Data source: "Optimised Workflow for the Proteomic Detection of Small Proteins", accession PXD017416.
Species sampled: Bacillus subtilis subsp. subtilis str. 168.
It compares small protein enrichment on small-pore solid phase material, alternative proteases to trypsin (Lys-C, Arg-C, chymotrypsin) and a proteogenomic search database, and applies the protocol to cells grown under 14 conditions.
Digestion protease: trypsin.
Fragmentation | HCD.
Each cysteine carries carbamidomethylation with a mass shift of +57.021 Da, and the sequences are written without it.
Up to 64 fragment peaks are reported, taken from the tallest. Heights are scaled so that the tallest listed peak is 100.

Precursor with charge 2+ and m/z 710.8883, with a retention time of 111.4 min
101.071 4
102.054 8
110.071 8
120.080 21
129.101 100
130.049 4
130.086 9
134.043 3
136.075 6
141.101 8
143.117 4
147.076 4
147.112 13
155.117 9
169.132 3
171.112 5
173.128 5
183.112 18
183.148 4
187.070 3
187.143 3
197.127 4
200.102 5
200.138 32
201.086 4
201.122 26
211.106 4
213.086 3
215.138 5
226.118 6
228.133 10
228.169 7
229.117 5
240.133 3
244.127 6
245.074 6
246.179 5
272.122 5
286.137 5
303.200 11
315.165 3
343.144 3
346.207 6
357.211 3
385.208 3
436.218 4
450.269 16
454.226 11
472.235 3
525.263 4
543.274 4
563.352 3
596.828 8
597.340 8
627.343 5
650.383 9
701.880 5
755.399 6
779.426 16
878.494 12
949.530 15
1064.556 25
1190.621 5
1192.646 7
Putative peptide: EVKDAVESIFGVK
Posterior probability: 0.99
Modified residues: none
Calculated mass: 1419.7609 Da
Precursor error: +0.8 ppm
Intensity explained: 65%
Bond coverage: 11 of 12
Protein match: Large ribosomal subunit protein uL23 (rplW, P42924)
Neutral mass: 1419.762 Da
Peptide ends: one end was not made by the enzyme
Assigned peaks:
101.071 4 ?
102.054 8 a1
110.071 8 ?
120.080 21 imm. F
129.101 100 y1-H2O
130.049 4 ?
130.086 9 y1-NH3
134.043 3 ?
136.075 6 ?
141.101 8 ?
143.117 4 AV-CO internal
147.076 4 ?
147.112 13 y1
155.117 9 ?
169.132 3 ?
171.112 5 AV internal
173.128 5 ?
183.112 18 ?
183.148 4 ?
187.070 3 DA internal
187.143 3 ?
197.127 4 ?
200.102 5 ?
200.138 32 ?
201.086 4 ?
201.122 26 a2
211.106 4 b2-H2O
213.086 3 ?
215.138 5 ?
226.118 6 ?
228.133 10 ?
228.169 7 y2-H2O
229.117 5 b2
240.133 3 ?
244.127 6 KD internal
245.074 6 ?
246.179 5 y2
272.122 5 ?
286.137 5 DAV internal
303.200 11 y3
315.165 3 KDA internal
343.144 3 ?
346.207 6 ?
357.211 3 b3
385.208 3 ?
436.218 4 ?
450.269 16 y4
454.226 11 b4-H2O
472.235 3 b4
525.263 4 b5-H2O
543.274 4 b5
563.352 3 y5
596.828 8 y11(2+)
597.340 8 ?
627.343 5 ?
650.383 9 y6
701.880 5 prec-H2O(2+)
755.399 6 ?
779.426 16 y7
878.494 12 y8
949.530 15 y9
1064.556 25 y10
1190.621 5 ?
1192.646 7 y11